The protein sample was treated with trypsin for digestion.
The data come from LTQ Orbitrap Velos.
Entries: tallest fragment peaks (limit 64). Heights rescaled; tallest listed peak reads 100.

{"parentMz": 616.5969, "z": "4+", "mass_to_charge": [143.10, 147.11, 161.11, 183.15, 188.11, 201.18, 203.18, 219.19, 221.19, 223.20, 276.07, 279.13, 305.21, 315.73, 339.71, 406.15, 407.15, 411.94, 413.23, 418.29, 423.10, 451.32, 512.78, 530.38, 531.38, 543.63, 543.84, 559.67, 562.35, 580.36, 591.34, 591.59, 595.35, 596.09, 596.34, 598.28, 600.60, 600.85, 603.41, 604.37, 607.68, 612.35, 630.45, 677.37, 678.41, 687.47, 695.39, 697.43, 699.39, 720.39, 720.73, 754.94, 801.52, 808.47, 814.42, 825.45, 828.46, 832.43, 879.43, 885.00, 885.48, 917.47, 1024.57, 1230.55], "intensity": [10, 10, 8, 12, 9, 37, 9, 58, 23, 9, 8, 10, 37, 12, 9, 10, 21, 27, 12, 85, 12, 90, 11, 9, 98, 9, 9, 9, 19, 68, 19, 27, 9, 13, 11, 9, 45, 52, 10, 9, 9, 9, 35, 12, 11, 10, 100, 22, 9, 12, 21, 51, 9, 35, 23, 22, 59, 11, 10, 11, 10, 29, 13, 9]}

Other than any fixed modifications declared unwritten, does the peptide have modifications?
Yes. Reportable: an iTRAQ 8-plex tag on the N-terminus, an iTRAQ 8-plex tag on K6, carbamidomethylation on C7, oxidation on M9 and an iTRAQ 8-plex tag on K13.

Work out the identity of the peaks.
451.32 = y1, 580.36 = y2, 695.39 = y3, 808.47 = y4, 1230.55 = y7, 917.47 = y10^2, 418.29 = b1, 531.38 = b2, 630.45 = b3, 687.47 = b4, 801.52 = b5, 697.43 = b7^2, 754.94 = b8^2, 828.46 = b9^2, 885.00 = b10^2, 562.35 = y2-H2O, 677.37 = y3-H2O, 600.60 = precursor-CH4SO^4, 612.35 = precursor-NH3^4, 276.07 = internal C(cam)D, 423.10 = internal C(cam)DM(ox), 604.37 = internal GNK(itraq8), 305.21 = whole tag, 600.85 = precursor-CH4SO^4 isotope

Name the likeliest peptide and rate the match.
{"(itraq8)-ILVGNK(itraq8)C(cam)DM(ox)LDEK(itraq8)": "99%"}